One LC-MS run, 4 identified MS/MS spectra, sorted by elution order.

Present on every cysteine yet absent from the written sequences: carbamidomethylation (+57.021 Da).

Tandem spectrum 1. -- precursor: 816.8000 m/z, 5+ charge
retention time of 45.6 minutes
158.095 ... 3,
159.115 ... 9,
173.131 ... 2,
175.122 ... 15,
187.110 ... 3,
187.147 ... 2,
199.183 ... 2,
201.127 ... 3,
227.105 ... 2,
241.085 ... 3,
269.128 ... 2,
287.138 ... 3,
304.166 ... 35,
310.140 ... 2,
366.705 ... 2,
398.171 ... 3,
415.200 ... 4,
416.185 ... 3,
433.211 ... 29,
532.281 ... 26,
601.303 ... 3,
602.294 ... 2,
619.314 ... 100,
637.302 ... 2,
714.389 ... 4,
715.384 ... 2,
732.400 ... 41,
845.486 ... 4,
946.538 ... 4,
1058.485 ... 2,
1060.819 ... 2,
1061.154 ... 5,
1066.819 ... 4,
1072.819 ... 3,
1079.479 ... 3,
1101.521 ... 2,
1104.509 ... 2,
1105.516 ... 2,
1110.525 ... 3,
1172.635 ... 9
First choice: RM[+15.9949]EPGETIVEALQREVKEEAGLHCEPETLLSVEER
Est. probability: 90%
Close rivals: -
What each peak is: 158.10 = y1-NH3; 159.12 = internal SV-CO; 173.13 = internal LS-CO; 175.12 = y1; 187.11 = internal SV; 201.13 = internal LS; 227.11 = internal EP; 287.14 = y2-NH3; 304.17 = y2; 366.71 = y6(2+); 415.20 = y3-H2O; 416.19 = y3-NH3; 433.21 = y3; 532.28 = y4; 601.30 = y5-H2O; 619.31 = y5; 714.39 = y6-H2O; 732.40 = y6; 845.49 = y7; 946.54 = y8; 1172.64 = y10

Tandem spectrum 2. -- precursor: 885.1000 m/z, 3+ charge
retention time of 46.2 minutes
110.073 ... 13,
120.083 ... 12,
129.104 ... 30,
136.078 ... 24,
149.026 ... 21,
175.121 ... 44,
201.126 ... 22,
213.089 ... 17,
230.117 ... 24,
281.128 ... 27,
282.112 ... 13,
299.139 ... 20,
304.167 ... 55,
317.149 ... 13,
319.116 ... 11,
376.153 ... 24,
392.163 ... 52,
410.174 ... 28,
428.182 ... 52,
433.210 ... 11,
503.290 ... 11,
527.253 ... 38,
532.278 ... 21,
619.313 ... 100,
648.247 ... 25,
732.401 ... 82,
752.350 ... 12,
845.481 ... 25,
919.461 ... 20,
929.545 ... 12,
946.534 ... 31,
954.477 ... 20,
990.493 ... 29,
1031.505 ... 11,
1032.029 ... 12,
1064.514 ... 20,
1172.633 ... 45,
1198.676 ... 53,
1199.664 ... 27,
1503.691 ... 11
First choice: [+43.0058]-REVKEEAGLHCEPETLLSVEER
Est. probability: 90%
Close rivals: -
What each peak is: 110.07 = Imm-H; 175.12 = y1; 304.17 = y2; 433.21 = y3; 532.28 = y4; 619.31 = y5; 732.40 = y6; 845.48 = y7; 946.53 = y8; 1172.63 = y10

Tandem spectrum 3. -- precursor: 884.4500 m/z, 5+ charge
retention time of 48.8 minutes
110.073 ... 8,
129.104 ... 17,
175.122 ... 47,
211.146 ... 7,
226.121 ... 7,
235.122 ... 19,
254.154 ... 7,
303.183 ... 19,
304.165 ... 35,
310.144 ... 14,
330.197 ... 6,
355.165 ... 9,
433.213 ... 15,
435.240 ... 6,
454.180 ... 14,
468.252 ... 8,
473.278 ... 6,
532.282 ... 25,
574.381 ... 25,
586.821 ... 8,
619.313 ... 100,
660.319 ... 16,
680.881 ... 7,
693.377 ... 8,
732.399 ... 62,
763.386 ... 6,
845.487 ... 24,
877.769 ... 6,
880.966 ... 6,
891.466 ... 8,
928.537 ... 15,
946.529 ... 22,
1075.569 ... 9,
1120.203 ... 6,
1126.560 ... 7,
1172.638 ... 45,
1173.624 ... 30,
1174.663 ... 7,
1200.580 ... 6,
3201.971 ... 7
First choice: LPAGRM[+15.9949]EPGETIVEALQREVKEEAGLHCEPETLLSVEER
Est. probability: 90%
Close rivals: -
What each peak is: 110.07 = Imm-H; 175.12 = y1; 211.15 = b2; 226.12 = internal PAG; 304.17 = y2; 433.21 = y3; 532.28 = y4; 586.82 = y10(2+); 619.31 = y5; 732.40 = y6; 845.49 = y7; 928.54 = y8-H2O; 946.53 = y8; 1075.57 = y9; 1172.64 = y10

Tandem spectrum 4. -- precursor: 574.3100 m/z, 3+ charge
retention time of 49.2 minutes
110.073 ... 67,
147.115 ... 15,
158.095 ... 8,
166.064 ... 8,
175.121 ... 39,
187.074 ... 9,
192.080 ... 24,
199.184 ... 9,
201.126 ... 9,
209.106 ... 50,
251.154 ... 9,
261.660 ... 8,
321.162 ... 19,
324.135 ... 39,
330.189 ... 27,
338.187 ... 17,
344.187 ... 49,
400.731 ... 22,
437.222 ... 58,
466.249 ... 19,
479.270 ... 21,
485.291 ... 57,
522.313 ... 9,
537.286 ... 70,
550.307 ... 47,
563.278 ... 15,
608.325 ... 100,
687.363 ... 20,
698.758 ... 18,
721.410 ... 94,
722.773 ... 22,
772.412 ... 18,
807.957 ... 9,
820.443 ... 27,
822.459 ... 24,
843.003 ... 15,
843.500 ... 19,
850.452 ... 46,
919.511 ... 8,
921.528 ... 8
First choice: [+43.0058]-HDILHLVELAAQYR
Est. probability: 99%
Close rivals: -
What each peak is: 110.07 = Imm-H; 158.10 = y1-NH3; 175.12 = y1; 251.15 = internal LH; 321.16 = y2-NH3; 338.19 = y2; 466.25 = y3; 479.27 = internal DILH; 537.29 = y4; 608.33 = y5; 721.41 = y6; 850.45 = y7

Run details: The sample originates from Homo sapiens. Acquired with HCD fragmentation.